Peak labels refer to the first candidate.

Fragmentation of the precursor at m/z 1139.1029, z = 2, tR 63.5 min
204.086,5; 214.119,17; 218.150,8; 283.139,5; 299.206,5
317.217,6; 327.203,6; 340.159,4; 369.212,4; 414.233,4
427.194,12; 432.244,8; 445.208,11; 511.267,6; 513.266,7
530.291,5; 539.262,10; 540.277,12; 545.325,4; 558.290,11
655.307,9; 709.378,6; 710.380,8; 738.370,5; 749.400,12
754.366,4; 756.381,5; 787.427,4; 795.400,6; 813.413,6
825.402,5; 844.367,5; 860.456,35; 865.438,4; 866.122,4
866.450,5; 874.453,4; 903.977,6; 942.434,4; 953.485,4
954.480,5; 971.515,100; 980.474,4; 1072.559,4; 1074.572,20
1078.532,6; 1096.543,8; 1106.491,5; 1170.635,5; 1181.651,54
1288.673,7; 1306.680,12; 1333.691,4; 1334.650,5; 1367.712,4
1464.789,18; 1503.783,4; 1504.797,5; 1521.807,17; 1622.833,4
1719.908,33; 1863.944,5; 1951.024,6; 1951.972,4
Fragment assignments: 218.150 -> y2+; 317.217 -> y3+; 432.244 -> y4+; 545.325 -> y5+; 787.427 -> y7+; 874.453 -> y8+; 971.515 -> y9+; 1181.651 -> y11+; 1367.712 -> y12+; 1464.789 -> y13+; 1521.807 -> y14+; 1622.833 -> y15+; 1719.908 -> y16+; 860.456 -> y16++; 903.977 -> y17++; 1863.944 -> y18+; 1951.024 -> y19+; 214.119 -> b3+; 327.203 -> b4+; 414.233 -> b5+; 558.290 -> b7+; 756.381 -> b9+; 813.413 -> b10+; 1096.543 -> b12+; 1306.680 -> b14+; 299.206 -> y3-H2O+; 954.480 -> y9-NH3+; 1503.783 -> y14-H2O+; 1504.797 -> y14-NH3+; 540.277 -> b7-H2O+; 738.370 -> b9-H2O+; 795.400 -> b10-H2O+; 1078.532 -> b12-H2O+; 1288.673 -> b14-H2O+; 530.291 -> a7+; 427.194 -> PSNQ internal; 539.262 -> PTGPW internal; 655.307 -> PSNQLD internal
Candidate sequences:
1. AAALSGSPTGPWPIPSNQLDVAK [99%]
Modified residues: none
Error: +4.9 ppm
Bond coverage: 17 of 22
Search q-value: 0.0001
Taxon: Psylliodes chrysocephalus
Measured neutral mass: 2276.191 Da

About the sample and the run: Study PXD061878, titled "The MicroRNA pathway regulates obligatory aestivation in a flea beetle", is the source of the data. Biological source: Psylliodes chrysocephalus. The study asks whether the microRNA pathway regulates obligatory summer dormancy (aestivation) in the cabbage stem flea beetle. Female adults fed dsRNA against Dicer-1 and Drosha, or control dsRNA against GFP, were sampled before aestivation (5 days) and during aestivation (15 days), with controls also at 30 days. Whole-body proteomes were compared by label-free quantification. Protease: trypsin. Instrument: Q Exactive (fragmentation by HCD).